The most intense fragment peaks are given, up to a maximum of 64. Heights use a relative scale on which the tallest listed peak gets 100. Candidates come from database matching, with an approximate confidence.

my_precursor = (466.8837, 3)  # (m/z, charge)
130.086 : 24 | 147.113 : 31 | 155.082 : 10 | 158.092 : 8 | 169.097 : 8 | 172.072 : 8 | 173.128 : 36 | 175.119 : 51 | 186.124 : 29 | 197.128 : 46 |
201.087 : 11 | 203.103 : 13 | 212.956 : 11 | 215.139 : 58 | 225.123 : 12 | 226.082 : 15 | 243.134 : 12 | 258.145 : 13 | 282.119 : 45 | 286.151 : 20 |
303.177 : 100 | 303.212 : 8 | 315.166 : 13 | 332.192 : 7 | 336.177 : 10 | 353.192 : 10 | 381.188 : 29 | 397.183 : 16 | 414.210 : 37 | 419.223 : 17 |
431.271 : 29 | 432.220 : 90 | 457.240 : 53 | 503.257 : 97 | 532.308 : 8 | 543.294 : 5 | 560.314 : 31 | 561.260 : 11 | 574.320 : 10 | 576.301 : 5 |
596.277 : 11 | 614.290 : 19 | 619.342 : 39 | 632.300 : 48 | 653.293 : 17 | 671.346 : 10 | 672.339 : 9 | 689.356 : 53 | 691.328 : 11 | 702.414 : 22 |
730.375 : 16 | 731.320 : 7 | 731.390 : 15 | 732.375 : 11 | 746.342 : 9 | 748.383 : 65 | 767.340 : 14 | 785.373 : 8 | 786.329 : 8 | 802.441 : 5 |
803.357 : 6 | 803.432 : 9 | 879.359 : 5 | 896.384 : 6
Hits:
1) GSHVSQGNEAEQR	confident
Mods: none | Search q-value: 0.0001 | Neutral mass: 1397.629 Da | Order not shown by the fragments: G1-H3, S5-Q6
Ion assignments: 158.09: y1-NH3, 172.07: internal-GN, 175.12: y1, 201.09: internal-EA, 282.12: b3, 286.15: y2-NH3, 303.18: y2, 315.17: internal-VSQ, 353.19: a4, 381.19: b4, 414.21: y3-H2O, 432.22: y3, 503.26: y4, 596.28: b6, 614.29: y5-H2O, 632.30: y5, 653.29: b7, 746.34: y6, 767.34: b8, 786.33: y7-NH3, 803.36: y7, 879.36: b9-NH3, 896.38: b9

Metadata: The sample was sourced from Mus musculus. Conditions of this sample: strain: AML12; material: hepatocyte cell line cells; genotype: doxycycline-inducible Uhrf2-BioID; treatment: doxycycline + MG-132; dose: doxycycline 10 ug/ml, MG-132 5 uM; medium: DMEM, 10% FBS, 1% penicillin/streptomycin, 50 uM biotin; extract: streptavidin pull-down of biotinylated proteins. Enzyme used for proteolysis: trypsin. MS instrument: Q Exactive HF.